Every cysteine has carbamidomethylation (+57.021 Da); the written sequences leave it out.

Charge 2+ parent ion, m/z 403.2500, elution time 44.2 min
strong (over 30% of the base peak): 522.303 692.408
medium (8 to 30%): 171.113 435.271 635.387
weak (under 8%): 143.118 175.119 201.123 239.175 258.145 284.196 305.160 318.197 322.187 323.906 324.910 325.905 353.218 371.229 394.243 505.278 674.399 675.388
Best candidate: IGISLFR
Estimated confidence: 99%
Formula: C38H64N10O9
Precursor mass error: -0.4 ppm
Measured neutral mass: 804.485 Da
Ion assignments: [(175.119, "y1"), (322.187, "y2"), (435.271, "y3"), (522.303, "y4"), (635.387, "y5"), (318.197, "y5 2+"), (692.408, "y6"), (171.113, "b2"), (284.196, "b3"), (371.229, "b4"), (305.160, "y2-NH3"), (505.278, "y4-NH3"), (674.399, "y6-H2O"), (675.388, "y6-NH3"), (353.218, "b4-H2O"), (143.118, "a2"), (394.243, "p-H2O 2+"), (201.123, "int IS"), (258.145, "int GIS")]

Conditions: Experimental condition: run type: standard. Fragmented using HCD. These are synthetic peptides, not a digest.